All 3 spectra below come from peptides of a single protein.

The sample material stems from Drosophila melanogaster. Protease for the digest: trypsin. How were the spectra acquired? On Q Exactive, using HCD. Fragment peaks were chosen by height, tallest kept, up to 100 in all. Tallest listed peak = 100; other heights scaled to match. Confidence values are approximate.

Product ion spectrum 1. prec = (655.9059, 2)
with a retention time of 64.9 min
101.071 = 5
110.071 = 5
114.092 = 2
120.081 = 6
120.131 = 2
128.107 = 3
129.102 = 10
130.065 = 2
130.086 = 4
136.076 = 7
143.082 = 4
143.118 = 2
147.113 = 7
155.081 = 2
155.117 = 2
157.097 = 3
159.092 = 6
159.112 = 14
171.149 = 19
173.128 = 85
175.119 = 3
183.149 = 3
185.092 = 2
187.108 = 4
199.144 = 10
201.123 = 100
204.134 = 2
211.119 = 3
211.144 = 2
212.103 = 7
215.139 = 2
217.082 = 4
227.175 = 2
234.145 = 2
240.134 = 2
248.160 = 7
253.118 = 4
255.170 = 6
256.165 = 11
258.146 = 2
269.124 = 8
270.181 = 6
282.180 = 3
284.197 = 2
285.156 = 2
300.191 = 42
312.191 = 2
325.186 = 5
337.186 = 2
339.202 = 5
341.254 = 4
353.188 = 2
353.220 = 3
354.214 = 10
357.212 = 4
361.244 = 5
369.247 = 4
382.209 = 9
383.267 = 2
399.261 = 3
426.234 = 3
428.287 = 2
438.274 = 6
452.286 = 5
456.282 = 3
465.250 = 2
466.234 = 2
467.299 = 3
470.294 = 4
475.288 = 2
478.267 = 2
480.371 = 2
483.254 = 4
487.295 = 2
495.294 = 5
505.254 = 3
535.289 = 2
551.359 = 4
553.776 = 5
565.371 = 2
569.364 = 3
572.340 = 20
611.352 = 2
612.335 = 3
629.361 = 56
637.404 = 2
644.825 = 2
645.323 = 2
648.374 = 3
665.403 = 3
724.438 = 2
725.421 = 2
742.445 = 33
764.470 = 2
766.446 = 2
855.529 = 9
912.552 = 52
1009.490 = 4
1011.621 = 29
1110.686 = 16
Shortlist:
  TVVVGLIGPNITK 99%
Labelled peaks: y1 147.113, y2 248.160, y3 361.244, y4 475.288, y5 572.340, y6 629.361, y7 742.445, y8 855.529, y9 912.552, y10 1011.621, y11 1110.686, b2 201.123, b3 300.191, b4 399.261, b5 456.282, b6 569.364, y1-H2O 129.102, y1-NH3 130.086, y6-H2O 611.352, y6-NH3 612.335, y7-H2O 724.438, y7-NH3 725.421, b3-H2O 282.180, b5-H2O 438.274, b6-H2O 551.359, a2 173.128, a5 428.287, internal-GP 155.081, internal-VG 157.097, internal-VV-CO 171.149, internal-VV 199.144, internal-PN 212.103, internal-IT 215.139, internal-LI 227.175, internal-VVG 256.165, internal-GPN 269.124, internal-VGL 270.181, internal-GLI 284.197, internal-PNI 325.186, internal-VVGL 369.247, internal-IGPN 382.209, internal-VGLI 383.267, internal-PNIT 426.234

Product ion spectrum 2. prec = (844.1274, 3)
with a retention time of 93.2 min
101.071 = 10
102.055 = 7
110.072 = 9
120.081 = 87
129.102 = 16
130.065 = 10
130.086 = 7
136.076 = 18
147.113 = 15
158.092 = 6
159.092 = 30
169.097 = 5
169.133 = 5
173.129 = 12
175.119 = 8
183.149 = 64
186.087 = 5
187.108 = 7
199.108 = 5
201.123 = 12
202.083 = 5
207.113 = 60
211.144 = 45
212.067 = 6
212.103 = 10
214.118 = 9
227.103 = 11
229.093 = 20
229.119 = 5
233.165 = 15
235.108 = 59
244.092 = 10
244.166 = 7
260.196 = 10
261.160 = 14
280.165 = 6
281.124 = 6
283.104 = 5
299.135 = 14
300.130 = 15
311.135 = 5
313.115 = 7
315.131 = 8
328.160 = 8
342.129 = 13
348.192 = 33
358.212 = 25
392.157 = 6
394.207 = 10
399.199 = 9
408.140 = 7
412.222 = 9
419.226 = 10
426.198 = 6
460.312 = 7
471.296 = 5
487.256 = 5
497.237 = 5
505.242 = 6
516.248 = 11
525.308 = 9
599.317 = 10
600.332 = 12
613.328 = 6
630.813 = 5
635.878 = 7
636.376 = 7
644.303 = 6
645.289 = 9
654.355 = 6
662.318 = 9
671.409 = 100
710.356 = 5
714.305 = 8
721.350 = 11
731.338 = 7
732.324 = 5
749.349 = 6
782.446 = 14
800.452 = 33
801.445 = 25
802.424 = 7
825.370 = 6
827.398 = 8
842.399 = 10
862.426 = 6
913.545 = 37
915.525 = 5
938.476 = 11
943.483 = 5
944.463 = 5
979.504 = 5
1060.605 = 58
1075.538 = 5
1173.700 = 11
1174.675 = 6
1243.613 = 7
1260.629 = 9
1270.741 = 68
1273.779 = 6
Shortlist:
  SFLANESIVNNAPIFIEPNSLLK 99%
Labelled peaks: y1 147.113, y2 260.196, y4 460.312, y6 671.409, y7 800.452, y8 913.545, y9 1060.605, y10 1173.700, y11 1270.741, y11^2 635.878, b2 235.108, b3 348.192, b4 419.226, b6 662.318, b7 749.349, b8 862.426, b10 1075.538, b12 1260.629, y1-H2O 129.102, y1-NH3 130.086, y7-H2O 782.446, b5-NH3 516.248, b6-H2O 644.303, b6-NH3 645.289, b7-H2O 731.338, b7-NH3 732.324, b9-H2O 943.483, b9-NH3 944.463, b12-NH3 1243.613, a2 207.113, a7 721.350, internal-AN-CO 158.092, internal-AP 169.097, internal-SI-CO 173.129, internal-PI-CO 183.149, internal-AN 186.087, internal-EP-CO 199.108, internal-SI 201.123, internal-NS 202.083, internal-PI 211.144, internal-PN 212.103, internal-VN 214.118, internal-EP 227.103, internal-NN 229.093, internal-FL-CO 233.165, internal-NE 244.092, internal-FL 261.160, internal-PNS-H2O 281.124, internal-PNS 299.135, internal-NNA 300.130, internal-ANE 315.131, internal-VNN 328.160, internal-PIF 358.212, internal-VNNA 399.199, internal-PNSL 412.222, internal-PIFI 471.296, internal-FIEP 487.256, imm(E) 102.055, imm(F) 120.081, y11^2 13C 636.376

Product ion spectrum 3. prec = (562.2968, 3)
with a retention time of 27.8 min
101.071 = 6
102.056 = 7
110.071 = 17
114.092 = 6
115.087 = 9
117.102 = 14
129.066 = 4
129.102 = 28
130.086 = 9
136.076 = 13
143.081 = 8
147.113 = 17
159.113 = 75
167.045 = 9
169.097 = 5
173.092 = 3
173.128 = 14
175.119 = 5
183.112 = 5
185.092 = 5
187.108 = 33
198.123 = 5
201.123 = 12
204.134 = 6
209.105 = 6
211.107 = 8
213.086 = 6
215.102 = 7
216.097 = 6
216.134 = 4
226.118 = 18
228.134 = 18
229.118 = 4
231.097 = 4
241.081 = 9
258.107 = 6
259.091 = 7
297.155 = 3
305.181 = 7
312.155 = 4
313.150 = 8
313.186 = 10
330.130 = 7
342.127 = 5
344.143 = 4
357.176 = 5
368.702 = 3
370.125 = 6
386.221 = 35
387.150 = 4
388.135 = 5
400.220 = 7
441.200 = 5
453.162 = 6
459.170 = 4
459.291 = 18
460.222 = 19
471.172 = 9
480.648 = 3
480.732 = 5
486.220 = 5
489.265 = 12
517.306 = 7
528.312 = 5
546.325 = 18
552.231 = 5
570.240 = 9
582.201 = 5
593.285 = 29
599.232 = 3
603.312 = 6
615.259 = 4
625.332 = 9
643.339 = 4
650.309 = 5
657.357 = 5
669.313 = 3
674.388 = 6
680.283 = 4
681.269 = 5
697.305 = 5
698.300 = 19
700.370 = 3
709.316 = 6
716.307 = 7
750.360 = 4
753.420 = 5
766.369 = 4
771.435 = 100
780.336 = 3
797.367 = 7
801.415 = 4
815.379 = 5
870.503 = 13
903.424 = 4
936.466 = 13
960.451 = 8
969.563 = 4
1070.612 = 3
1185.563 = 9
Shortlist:
  VQEEETVVPQSPSKK 99%
Labelled peaks: y1 147.113, y4 459.291, y5 546.325, y6 674.388, y7 771.435, y7^2 386.221, y8 870.503, y9 969.563, y10 1070.612, b2 228.134, b3 357.176, b4 486.220, b5 615.259, b6 716.307, b7 815.379, y1-H2O 129.102, y1-NH3 130.086, y5-H2O 528.312, y6-NH3 657.357, y7-H2O 753.420, b2-NH3 211.107, b6-H2O 698.300, b7-H2O 797.367, internal-PQS 313.150, internal-PSK 313.186, internal-EEE-H2O 370.125, internal-QEE 387.150, internal-EEE 388.135, internal-SPSK 400.220, internal-PQSPSK 625.332, imm(Q) 101.071, imm(E) 102.056

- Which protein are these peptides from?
  DNA-binding protein modulo (mod, P13469).

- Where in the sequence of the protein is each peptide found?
  VQEEETVVPQSPSKK (32-46), TVVVGLIGPNITK (259-271), SFLANESIVNNAPIFIEPNSLLK (469-491).

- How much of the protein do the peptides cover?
  That is 51 of 542 residues, so 9%.